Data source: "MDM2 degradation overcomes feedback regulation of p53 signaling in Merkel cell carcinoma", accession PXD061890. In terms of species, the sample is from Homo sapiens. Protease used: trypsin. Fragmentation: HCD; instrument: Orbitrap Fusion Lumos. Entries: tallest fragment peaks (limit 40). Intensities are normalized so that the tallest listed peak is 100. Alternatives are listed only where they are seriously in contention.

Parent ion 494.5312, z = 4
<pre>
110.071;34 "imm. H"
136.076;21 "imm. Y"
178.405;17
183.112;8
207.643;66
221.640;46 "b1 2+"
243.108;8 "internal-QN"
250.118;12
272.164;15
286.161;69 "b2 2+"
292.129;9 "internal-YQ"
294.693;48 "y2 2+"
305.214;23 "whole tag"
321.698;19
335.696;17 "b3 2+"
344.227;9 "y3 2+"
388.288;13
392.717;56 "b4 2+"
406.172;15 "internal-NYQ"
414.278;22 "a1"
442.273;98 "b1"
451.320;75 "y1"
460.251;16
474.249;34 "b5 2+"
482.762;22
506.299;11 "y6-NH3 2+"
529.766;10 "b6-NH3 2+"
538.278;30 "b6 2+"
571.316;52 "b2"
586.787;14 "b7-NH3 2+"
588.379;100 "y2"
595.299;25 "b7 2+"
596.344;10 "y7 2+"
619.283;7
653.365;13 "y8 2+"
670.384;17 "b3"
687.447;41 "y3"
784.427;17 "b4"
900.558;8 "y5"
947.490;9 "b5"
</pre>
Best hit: [TMTpro]-HEVNYQNVVHK[TMTpro]
Confidence: 99%
Formula: C76[13C]14H141N21[15N]4O24
Monoisotopic mass: 1974.0932 Da
Precursor mass error: +1.2 ppm
Intensity explained: 83%
Bonds covered: 10 of 10
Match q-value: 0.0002
Protein match: Zinc finger MYM-type protein 4 (ZMYM4, Q5VZL5)